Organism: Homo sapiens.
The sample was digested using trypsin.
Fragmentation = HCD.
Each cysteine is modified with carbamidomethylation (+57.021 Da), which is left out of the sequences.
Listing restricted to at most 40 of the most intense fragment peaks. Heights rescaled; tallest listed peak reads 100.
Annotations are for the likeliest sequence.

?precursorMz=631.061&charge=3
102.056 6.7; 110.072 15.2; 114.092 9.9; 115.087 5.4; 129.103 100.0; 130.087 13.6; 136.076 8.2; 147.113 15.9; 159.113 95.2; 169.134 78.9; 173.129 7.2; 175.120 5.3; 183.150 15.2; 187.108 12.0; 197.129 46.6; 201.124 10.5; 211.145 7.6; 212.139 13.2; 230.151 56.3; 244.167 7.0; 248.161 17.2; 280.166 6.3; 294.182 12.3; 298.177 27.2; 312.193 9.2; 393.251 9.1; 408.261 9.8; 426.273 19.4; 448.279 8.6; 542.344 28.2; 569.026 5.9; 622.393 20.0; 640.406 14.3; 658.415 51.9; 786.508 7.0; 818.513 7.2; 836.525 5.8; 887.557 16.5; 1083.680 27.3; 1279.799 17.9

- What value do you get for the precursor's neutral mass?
  Mass (neutral) 1890.161 Da, computed as (m/z − 1.00728) × 3.

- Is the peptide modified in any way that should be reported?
  No modifications to list.

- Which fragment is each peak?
  147.113: y1, 248.161: y2, 448.279: y4, 658.415: y6, 786.508: y7, 887.557: y8, 1083.680: y10, 542.344: y10++, 1279.799: y12, 640.406: y12++, 569.026: y16+++, 187.108: b2, 129.103: y1-H2O, 130.087: y1-NH3, 230.151: y2-H2O, 298.177: b6-NH3++, 159.113: a2, 169.134: internal-VP-CO, 173.129: internal-VT-CO, 183.150: internal-PI-CO, 197.129: internal-VP, 201.124: internal-VT, 211.145: internal-PI, 294.182: internal-PVP, 312.193: internal-PIT, 393.251: internal-PVPV, 426.273: internal-PVTK, 622.393: internal-PVTKPV

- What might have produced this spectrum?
  SVPVTKPVPVTKPITVTK 99%